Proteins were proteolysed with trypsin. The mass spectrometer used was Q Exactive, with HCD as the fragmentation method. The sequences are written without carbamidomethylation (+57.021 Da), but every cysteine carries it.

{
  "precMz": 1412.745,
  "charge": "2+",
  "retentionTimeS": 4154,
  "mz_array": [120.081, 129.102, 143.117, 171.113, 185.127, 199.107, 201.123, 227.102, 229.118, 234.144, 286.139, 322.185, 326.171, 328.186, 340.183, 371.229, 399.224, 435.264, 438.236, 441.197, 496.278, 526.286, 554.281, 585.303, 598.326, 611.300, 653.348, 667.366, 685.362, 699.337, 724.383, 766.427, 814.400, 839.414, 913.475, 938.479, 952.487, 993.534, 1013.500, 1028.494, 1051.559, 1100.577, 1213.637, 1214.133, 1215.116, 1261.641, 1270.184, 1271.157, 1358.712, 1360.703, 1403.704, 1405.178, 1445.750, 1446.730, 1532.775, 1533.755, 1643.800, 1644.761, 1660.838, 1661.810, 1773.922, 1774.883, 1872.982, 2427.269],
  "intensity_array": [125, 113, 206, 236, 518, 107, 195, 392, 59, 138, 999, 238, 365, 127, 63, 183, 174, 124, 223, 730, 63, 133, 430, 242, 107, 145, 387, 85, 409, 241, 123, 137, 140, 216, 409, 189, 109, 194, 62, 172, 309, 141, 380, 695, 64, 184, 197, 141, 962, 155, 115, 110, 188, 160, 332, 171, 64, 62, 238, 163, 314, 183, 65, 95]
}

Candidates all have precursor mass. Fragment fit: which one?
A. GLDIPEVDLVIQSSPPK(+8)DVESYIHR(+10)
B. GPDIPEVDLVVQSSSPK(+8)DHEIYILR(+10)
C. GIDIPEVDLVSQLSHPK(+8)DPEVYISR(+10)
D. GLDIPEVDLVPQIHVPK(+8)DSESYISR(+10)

Option A: GLDIPEVDLVIQSSPPK(+8)DVESYIHR(+10). Matching the b and y ions to the spectrum gives 27 for A, 1 for B, 17 for C and 15 for D.

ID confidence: 99%
Fragment assignments:
ion	m/z
b3	286.139
y11	1358.712
internal PEVD	441.197
y21^2+ isotope	1214.133
y1	185.127
internal PEVDL	554.281
y5	685.362
y7	913.475
internal PE	227.102
internal PEVDLV	653.348
y21^2+	1213.637
internal DIP	326.171
y13	1532.775
y15	1773.922
b10	1051.559
y2	322.185
y14	1660.838
b2	171.113
b8	839.414
a2	143.117
y22^2+	1270.184
internal LD-CO	201.123
y17^2+	993.534
y12	1445.750
y10	1261.641
a4	371.229
b4	399.224
y8	1028.494
y19^2+	1100.577
y6	814.400
internal VDL	328.186
y3	435.264
b7	724.383
b9	952.487
internal PE-CO	199.107
y4	598.326
y5-H2O	667.366
y16	1872.982
y14-NH3	1643.800
b5	496.278
internal IPE	340.183
internal LD	229.118